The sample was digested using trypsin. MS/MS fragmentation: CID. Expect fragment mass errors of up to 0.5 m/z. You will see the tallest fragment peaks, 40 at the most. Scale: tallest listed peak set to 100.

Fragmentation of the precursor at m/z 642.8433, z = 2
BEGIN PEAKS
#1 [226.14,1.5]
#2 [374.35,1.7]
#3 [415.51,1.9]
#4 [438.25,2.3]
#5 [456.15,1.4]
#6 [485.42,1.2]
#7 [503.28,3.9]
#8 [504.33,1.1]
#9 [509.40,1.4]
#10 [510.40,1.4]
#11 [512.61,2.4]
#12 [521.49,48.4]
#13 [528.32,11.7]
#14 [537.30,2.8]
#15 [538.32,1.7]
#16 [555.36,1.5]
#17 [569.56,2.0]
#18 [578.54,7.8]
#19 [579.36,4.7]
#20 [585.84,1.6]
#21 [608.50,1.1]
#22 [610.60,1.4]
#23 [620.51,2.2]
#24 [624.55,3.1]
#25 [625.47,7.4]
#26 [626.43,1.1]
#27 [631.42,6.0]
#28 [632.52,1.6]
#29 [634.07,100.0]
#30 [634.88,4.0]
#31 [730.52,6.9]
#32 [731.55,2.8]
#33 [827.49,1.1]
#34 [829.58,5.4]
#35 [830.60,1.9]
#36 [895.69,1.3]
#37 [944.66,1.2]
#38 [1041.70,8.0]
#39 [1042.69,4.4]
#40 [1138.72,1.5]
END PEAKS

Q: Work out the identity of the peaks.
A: y4 (503.28) | y5 (631.42) | y6 (730.52) | y7 (829.58) | y9 (1041.70) | y9^2 (521.49) | y10^2 (578.54) | b4-18 (438.25) | b5-18 (537.30) | precursor-18^2 (634.07) | y4 isotope (504.33) | y5 isotope (632.52) | y6 isotope (731.55) | y7 isotope (830.60) | y9 isotope (1042.69)

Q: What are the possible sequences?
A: ENPDVVKENIK [99%]